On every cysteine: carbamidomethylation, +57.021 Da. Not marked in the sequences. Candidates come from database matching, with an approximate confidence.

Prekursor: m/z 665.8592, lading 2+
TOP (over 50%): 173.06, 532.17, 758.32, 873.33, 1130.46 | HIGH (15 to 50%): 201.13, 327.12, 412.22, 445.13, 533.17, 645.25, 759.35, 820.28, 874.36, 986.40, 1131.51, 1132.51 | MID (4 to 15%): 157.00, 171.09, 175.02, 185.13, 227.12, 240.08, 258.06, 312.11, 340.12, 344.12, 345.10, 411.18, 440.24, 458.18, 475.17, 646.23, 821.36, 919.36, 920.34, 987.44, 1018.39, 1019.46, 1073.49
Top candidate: SLGSIDLLGNWR
Estimated confidence: near certain, 99%
Elemental formula: C59H95N17O18 | Calculated mass: 1329.7041 Da | Share of listed intensity explained: 81% | From protein: Uncharacterized protein (Tery_1093, Q116W5) | Species: Trichodesmium erythraeum | Measured neutral mass: 1329.704 Da | Order taken from the database: S1-L2, N10-W11
Annotation: y1-H2O+ at 157.00, a2+ at 173.06, y1+ at 175.02, b2+ at 201.13, b3-H2O+ at 240.08, b3+ at 258.06, b4-H2O+ at 327.12, y2-NH3+ at 344.12, b4+ at 345.10, b5-H2O+ at 440.24, b5+ at 458.18, y3+ at 475.17, y4+ at 532.17, y4+ isotope at 533.17, y5+ at 645.25, y5+ isotope at 646.23, y6+ at 758.32, y6+ isotope at 759.35, y7+ at 873.33, y7+ isotope at 874.36, y8+ at 986.40, y8+ isotope at 987.44, y9+ at 1073.49, y10+ at 1130.46, y10+ isotope at 1131.51

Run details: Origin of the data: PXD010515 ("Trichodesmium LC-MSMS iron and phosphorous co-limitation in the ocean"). The origin of the sample is Trichodesmium erythraeum IMS101. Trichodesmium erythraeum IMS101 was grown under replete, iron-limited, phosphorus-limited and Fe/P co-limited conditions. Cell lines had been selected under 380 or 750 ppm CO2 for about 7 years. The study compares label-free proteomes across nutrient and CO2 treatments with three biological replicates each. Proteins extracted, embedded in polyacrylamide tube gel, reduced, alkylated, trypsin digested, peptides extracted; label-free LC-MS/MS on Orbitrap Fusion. Sample details: strain: IMS101. The protease used was trypsin. For these measurements the instrument was Orbitrap Fusion. Fragment m/z values are accurate only to about 0.5.